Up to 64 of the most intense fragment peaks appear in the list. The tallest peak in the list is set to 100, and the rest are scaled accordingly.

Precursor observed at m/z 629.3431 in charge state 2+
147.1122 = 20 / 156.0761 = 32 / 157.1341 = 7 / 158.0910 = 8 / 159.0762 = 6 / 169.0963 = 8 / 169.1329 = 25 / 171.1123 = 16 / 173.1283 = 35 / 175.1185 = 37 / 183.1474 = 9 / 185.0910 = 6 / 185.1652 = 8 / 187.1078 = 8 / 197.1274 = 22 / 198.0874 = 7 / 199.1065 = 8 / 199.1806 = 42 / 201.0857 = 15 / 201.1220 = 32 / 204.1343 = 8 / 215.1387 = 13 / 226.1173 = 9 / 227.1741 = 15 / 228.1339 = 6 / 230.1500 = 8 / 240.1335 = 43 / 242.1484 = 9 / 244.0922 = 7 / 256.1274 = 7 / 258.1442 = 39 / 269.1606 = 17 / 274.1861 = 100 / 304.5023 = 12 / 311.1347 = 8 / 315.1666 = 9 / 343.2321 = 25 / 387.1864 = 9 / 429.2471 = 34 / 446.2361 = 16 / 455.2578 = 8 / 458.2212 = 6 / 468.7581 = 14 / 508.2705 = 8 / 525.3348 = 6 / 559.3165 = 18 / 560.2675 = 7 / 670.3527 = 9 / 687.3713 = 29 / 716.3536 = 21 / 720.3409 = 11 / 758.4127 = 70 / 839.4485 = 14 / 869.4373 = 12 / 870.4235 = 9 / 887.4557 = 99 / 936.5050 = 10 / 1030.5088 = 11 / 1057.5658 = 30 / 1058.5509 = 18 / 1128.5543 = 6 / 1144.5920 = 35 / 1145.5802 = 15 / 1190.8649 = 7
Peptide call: ISGIEAQLGDVR
Estimated confidence: confident
PTMs: none | Precursor mass error: -0.6 ppm | Cleavages seen: 10 of 11 | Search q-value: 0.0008 | Protein: Keratin, type I cytoskeletal 19 (KRT19, P08727) | Protein's organism: Homo sapiens | Measured neutral mass: 1256.672 Da
Annotated peaks:
* 175.12 = y(1)
* 274.19 = y(2)
* 446.24 = y(4)
* 559.32 = y(5)
* 687.37 = y(6)
* 758.41 = y(7)
* 887.46 = y(8)
* 1057.57 = y(10)
* 1144.59 = y(11)
* 201.12 = b(2)
* 258.14 = b(3)
* 158.09 = y(1)-NH3
* 670.35 = y(6)-NH3
* 869.44 = y(8)-H2O
* 870.42 = y(8)-NH3
* 240.13 = b(3)-H2O
* 173.13 = a(2)
* 230.15 = a(3)
* 171.11 = internal-GI
* 201.09 = internal-EA
* 242.15 = internal-QL
* 387.19 = internal-SGIE

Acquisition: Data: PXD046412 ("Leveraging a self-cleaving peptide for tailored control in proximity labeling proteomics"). Biological source: Homo sapiens. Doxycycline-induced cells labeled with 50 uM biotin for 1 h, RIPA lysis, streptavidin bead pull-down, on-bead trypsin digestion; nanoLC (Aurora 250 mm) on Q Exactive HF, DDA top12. The protease here was trypsin. MS used: Q Exactive HF. Fragment m/z values are singly charged equivalents where a charge could be assigned, and as recorded otherwise.